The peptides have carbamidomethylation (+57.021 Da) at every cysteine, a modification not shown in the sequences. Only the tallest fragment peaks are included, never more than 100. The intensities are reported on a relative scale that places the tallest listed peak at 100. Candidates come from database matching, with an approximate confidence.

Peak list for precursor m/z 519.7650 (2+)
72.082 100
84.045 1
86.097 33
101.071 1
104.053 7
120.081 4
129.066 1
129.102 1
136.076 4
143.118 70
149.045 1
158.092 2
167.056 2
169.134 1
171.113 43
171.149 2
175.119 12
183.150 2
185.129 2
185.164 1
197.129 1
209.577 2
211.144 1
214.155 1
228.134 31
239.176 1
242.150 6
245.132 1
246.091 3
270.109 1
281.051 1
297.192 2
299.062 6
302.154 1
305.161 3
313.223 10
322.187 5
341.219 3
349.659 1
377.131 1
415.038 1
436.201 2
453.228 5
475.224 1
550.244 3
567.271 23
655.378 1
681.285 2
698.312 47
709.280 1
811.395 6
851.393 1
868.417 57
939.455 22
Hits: {"VAGLMNMFR": "99%"}
Molecular formula: C45H75N13O11S2; Precursor mass error: +0.4 ppm; Cleavages seen: 8 of 8; From protein: Protein translocase subunit SecA (secA, Q55709); Protein's organism: Synechocystis sp.; Order not shown by the fragments: none
Marked peaks: immonium V = 72.082 | immonium L/I = 86.097 | internal AG-CO = 101.071 | immonium M = 104.053 | immonium F = 120.081 | internal AG = 129.066 | a2 = 143.118 | y1-NH3 = 158.092 | b2 = 171.113 | y1 = 175.119 | b3 = 228.134 | internal AGL = 242.150 | internal LM = 245.132 | internal MN = 246.091 | internal GLM = 302.154 | y2-NH3 = 305.161 | a4 = 313.223 | y2 = 322.187 | b4 = 341.219 | y5++ = 349.659 | internal MNM = 377.131 | y3-NH3 = 436.201 | y3 = 453.228 | y4-NH3 = 550.244 | y4 = 567.271 | y5-NH3 = 681.285 | y5 = 698.312 | y6 = 811.395 | y7-NH3 = 851.393 | y7 = 868.417 | y8 = 939.455

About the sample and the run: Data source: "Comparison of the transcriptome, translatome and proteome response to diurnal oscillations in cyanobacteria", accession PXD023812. Source species: Synechocystis sp. PCC 6803 substr. GT-I. Conditions of this sample: strain: PCC 6803 substrain GT-I; material: cells; medium: BG-11; setting: turbidostat photobioreactor, artificial day-night light regime, 7% CO2. The digestion used trypsin. Acquisition: HCD on Q Exactive HF.